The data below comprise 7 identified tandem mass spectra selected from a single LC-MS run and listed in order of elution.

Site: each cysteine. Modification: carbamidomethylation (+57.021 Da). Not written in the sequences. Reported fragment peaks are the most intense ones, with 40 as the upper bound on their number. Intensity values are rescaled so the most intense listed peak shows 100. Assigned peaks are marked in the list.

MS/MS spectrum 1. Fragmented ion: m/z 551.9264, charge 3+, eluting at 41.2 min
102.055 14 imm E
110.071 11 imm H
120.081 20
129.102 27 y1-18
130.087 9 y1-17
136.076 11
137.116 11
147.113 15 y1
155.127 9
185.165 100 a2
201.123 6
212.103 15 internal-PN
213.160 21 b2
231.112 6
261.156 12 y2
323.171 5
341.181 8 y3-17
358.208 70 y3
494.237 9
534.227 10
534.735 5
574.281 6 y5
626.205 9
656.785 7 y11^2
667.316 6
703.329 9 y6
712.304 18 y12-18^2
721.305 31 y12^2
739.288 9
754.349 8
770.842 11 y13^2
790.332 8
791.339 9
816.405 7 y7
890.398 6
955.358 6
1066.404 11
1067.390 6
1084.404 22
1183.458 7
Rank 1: LVEDEDHLETDPNK
Reliability: 99%
Theoretical neutral mass: 1652.7530 Da; Precursor error: +2.7 ppm; Explained intensity: 66%; Bonds covered: 9 of 13

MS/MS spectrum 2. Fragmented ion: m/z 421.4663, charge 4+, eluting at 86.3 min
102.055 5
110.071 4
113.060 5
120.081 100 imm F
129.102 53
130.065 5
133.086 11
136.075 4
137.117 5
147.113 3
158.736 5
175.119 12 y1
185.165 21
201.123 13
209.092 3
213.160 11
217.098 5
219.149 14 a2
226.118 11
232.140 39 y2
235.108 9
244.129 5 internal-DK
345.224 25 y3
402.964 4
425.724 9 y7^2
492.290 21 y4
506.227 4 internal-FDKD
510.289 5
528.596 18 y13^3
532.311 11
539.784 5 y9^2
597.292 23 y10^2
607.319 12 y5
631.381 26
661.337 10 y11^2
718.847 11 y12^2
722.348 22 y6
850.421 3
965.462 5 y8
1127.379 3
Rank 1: VFDKDLDKDDFLGR
Reliability: 99%
Theoretical neutral mass: 1681.8312 Da; Precursor error: +2.9 ppm; Explained intensity: 60%; Bonds covered: 13 of 13

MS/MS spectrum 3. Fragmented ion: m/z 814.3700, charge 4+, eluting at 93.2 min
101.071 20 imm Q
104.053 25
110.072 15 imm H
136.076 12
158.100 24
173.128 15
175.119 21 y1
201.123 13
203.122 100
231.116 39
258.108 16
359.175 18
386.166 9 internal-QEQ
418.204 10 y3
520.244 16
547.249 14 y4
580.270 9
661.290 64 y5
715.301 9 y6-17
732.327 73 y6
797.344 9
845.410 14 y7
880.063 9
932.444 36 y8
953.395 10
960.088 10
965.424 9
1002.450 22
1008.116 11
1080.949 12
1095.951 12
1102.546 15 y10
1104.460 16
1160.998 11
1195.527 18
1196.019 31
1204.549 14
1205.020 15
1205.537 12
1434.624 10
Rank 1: (+42.01)-VQEQCCHSQLEELHCATGISLANEQDR
Reliability: 90%
Theoretical neutral mass: 3253.4187 Da; Precursor error: +9.9 ppm; Explained intensity: 37%; Bonds covered: 8 of 26

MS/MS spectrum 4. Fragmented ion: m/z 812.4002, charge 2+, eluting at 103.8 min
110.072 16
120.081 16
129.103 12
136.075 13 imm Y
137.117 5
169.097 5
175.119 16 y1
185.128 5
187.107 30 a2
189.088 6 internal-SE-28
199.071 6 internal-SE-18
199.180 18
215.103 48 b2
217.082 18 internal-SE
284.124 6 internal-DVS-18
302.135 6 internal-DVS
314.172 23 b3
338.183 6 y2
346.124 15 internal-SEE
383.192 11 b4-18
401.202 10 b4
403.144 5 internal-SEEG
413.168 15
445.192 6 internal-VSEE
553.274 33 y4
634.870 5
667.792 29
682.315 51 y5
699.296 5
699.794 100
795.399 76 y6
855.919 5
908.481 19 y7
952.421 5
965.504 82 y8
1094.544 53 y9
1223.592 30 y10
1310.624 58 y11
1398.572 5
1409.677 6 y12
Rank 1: VDVSEEGIIENTYR
Reliability: 99%
Theoretical neutral mass: 1622.7788 Da; Precursor error: +4.3 ppm; Explained intensity: 72%; Bonds covered: 11 of 13

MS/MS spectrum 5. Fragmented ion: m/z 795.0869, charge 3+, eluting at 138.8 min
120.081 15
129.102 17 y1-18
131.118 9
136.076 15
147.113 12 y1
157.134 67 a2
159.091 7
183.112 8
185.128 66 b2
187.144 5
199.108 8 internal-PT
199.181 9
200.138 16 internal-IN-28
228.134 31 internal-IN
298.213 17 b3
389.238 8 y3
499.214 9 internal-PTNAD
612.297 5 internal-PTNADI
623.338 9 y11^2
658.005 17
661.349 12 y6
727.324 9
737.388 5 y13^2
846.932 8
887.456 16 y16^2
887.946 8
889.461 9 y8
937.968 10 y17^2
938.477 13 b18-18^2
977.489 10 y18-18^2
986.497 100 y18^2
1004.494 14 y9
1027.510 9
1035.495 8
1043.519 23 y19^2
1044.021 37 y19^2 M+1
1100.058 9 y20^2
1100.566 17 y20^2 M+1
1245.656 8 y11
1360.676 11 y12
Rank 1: AIINPTNADIDLKDDLGNTLEK
Reliability: 99%
Theoretical neutral mass: 2382.2278 Da; Precursor error: +4.6 ppm; Explained intensity: 82%; Bonds covered: 13 of 21

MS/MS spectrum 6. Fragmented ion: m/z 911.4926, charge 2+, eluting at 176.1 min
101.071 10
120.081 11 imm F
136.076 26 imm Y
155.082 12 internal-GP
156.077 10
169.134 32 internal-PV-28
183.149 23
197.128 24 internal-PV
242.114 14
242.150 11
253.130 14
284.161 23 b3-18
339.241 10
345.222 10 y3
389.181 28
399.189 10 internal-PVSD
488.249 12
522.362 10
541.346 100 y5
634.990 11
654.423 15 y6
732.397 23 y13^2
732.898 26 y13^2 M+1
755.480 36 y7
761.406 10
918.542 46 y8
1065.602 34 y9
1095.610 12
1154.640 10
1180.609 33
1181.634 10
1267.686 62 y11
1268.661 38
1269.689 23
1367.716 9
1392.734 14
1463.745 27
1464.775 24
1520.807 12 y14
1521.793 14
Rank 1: TSLGPVSDFYTLPVGIR
Reliability: 99%
Theoretical neutral mass: 1820.9672 Da; Precursor error: +1.9 ppm; Explained intensity: 57%; Bonds covered: 9 of 16

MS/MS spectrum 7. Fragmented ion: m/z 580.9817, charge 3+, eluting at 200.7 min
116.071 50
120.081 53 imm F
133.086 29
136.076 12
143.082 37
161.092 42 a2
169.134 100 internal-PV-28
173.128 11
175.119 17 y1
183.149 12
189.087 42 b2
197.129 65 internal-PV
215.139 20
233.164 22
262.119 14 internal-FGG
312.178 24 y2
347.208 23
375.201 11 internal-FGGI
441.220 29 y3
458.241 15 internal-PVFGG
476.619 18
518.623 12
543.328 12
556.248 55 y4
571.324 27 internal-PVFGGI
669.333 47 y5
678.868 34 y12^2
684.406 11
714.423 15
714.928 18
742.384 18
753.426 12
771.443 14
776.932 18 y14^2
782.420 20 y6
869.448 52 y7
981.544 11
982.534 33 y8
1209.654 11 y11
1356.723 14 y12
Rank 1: STPVFGGILSLIN(+0.98)EHR
Reliability: 99%
Theoretical neutral mass: 1739.9206 Da; Precursor error: +1.5 ppm; Explained intensity: 67%; Bonds covered: 11 of 15

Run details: The specimen is from Homo sapiens. Which fragmentation method? HCD.